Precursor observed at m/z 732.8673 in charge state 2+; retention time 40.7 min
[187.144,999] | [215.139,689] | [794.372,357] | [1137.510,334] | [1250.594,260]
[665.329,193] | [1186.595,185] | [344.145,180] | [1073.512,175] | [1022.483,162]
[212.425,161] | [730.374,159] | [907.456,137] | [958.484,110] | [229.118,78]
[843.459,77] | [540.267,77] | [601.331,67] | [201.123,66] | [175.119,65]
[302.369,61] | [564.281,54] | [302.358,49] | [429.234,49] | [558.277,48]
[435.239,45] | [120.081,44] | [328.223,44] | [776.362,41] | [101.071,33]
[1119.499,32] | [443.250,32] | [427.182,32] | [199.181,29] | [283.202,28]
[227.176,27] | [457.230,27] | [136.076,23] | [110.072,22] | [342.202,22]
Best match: TLLDDIETEM[Oxidation]LR - 99%
Monoisotopic mass: 1463.7178 Da
Mass error: +1.6 ppm
Backbone bonds with an ion: 9 of 11
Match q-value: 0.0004
Protein match: Uncharacterized protein (Q9RDY7)
Neutral mass: 1463.720 Da
Peak assignments:
  175.119 y(1)
  187.144 a(2)
  199.181 int(LL-CO)
  201.123 int(LD-CO)
  215.139 b(2)
  227.176 int(LL)
  229.118 int(LD)
  328.223 b(3)
  342.202 int(LLD)
  344.145 int(LDD)
  435.239 y(3)
  443.250 b(4)
  457.230 int(LLDD)
  540.267 b(5)-H2O
  558.277 b(5)
  564.281 y(4)
  601.331 y(5)-CH4SO
  665.329 y(5)
  730.374 y(6)-CH4SO
  776.362 y(6)-H2O
  794.372 y(6)
  843.459 y(7)-CH4SO
  907.456 y(7)
  958.484 y(8)-CH4SO
  1022.483 y(8)
  1073.512 y(9)-CH4SO
  1119.499 y(9)-H2O
  1137.510 y(9)
  1186.595 y(10)-CH4SO
  1250.594 y(10)

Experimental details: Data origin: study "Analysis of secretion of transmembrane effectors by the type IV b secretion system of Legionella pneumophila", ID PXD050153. Material from Legionella pneumophila was analysed. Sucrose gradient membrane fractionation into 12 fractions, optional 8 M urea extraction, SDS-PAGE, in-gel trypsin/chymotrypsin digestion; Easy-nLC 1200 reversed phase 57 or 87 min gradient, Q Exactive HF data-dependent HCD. Protein cleavage by trypsin. For these spectra the fragmentation method was HCD.